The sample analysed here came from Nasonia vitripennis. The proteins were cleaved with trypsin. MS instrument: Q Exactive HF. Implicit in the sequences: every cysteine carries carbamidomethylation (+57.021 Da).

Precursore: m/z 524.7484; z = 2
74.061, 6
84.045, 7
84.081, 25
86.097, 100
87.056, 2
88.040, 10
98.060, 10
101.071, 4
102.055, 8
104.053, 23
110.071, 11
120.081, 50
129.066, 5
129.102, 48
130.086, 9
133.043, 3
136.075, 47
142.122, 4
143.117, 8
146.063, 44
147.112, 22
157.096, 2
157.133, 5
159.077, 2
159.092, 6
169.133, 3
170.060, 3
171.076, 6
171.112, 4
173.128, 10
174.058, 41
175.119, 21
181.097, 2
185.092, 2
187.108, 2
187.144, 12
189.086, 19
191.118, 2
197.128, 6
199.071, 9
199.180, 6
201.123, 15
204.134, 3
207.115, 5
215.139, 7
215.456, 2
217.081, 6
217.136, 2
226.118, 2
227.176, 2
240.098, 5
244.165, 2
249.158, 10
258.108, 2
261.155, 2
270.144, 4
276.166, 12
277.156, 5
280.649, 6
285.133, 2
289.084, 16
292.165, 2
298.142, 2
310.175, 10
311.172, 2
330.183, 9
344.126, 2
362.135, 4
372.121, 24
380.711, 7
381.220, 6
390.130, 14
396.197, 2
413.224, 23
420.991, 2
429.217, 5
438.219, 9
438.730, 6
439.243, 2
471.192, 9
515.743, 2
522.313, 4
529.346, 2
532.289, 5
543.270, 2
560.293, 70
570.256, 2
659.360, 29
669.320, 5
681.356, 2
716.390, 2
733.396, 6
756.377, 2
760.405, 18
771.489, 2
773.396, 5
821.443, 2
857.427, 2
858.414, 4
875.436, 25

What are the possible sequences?
(ac)-MDTVFHTR
Chance of being right: 0.99

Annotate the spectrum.
175.119 [y1], 276.166 [y2], 413.224 [y3], 560.293 [y4], 280.649 [y4(2+)], 659.360 [y5], 330.183 [y5(2+)], 760.405 [y6], 380.711 [y6(2+)], 875.436 [y7], 438.219 [y7(2+)], 174.058 [b1], 289.084 [b2], 390.130 [b3], 396.197 [y3-NH3], 543.270 [y4-NH3], 857.427 [y7-H2O], 858.414 [y7-NH3], 429.217 [y7-H2O(2+)], 372.121 [b3-H2O], 471.192 [b4-H2O], 146.063 [a1], 362.135 [a3], 515.743 [precursor-H2O(2+)], 173.128 [int(TV-CO)], 189.086 [int(DT-CO)], 199.071 [int(DT-H2O)], 201.123 [int(TV)], 217.081 [int(DT)], 285.133 [int(FH)], 74.061 [T immonium], 88.040 [D immonium], 104.053 [M immonium], 110.071 [H immonium], 120.081 [F immonium]